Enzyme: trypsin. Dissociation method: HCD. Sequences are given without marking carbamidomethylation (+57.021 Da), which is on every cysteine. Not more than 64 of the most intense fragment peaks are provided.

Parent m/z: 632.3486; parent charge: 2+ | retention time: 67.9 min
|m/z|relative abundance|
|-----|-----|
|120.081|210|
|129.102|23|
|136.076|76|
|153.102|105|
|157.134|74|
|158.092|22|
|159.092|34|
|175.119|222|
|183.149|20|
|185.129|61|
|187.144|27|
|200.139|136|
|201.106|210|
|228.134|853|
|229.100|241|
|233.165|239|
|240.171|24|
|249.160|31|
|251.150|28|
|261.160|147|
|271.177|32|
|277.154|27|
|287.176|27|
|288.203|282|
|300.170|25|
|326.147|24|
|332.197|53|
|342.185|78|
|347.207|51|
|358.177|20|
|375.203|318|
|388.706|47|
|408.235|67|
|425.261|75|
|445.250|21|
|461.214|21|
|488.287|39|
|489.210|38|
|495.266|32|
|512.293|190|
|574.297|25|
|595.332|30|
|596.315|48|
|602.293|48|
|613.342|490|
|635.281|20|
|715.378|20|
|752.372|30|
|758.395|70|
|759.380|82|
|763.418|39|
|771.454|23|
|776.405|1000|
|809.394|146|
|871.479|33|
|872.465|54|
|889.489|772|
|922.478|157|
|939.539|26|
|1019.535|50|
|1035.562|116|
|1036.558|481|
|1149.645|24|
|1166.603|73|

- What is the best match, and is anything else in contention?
  [+43.0058]-ALFLYTSHLR
Confidence: very strong

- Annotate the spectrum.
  [(120.081, "imm. F"), (136.076, "imm. Y"), (158.092, "y1-NH3"), (175.119, "y1"), (200.139, "a2"), (228.134, "b2"), (233.165, "LF-CO internal"), (249.160, "LY-CO internal"), (251.150, "HL internal"), (261.160, "LF internal"), (271.177, "y2-NH3"), (277.154, "LY internal"), (288.203, "y2"), (326.147, "TSH internal"), (347.207, "a3"), (375.203, "b3"), (388.706, "y6++"), (408.235, "y3-NH3"), (425.261, "y3"), (445.250, "y7++"), (488.287, "b4"), (489.210, "YTSH internal"), (495.266, "y4-NH3"), (512.293, "y4"), (595.332, "y5-H2O"), (596.315, "y5-NH3"), (613.342, "y5"), (758.395, "y6-H2O"), (759.380, "y6-NH3"), (776.405, "y6"), (871.479, "y7-H2O"), (872.465, "y7-NH3"), (889.489, "y7"), (1019.535, "y8-NH3"), (1036.558, "y8"), (1149.645, "y9")]

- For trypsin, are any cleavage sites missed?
  No, none.

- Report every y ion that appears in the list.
  y1, y2, y3, y4, y5, y6, y7, y8 and y9.

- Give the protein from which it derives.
  Antiviral innate immune response receptor RIG-I (RIGI, O95786), residues 537 to 546.